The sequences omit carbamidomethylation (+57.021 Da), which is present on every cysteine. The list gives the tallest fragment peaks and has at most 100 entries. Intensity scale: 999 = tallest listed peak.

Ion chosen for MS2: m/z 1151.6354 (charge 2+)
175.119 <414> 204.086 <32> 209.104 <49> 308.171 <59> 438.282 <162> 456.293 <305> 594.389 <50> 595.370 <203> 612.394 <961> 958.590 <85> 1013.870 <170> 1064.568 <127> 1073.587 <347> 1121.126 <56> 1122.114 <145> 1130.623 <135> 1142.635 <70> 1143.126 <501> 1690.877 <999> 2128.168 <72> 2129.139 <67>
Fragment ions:
- 175.119: y1 +R
- 612.394: y5
- 209.104: b2 +AH
- 308.171: b3 +V
- 1690.877: b16
- 2128.168: b20
- 1064.568: b20(2+)
- 595.370: y5-NH3
- 1142.635: precursor-H2O(2+)
- 1143.126: precursor-NH3(2+)
- 438.282: int PALR
First choice: AHVIVMAATNRPNSIDPALRR [0.60]; other [0.40]
Precursor neutral mass: 2301.256 Da

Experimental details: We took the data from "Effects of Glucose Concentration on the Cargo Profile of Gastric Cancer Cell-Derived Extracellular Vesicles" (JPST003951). This sample is of Mus musculus origin. Conditions of this sample: strain: GAN-KP gastric cancer cells; material: extracellular vesicles from conditioned medium. Proteins were subjected to digestion with trypsin. Spectra were acquired on Q Exactive.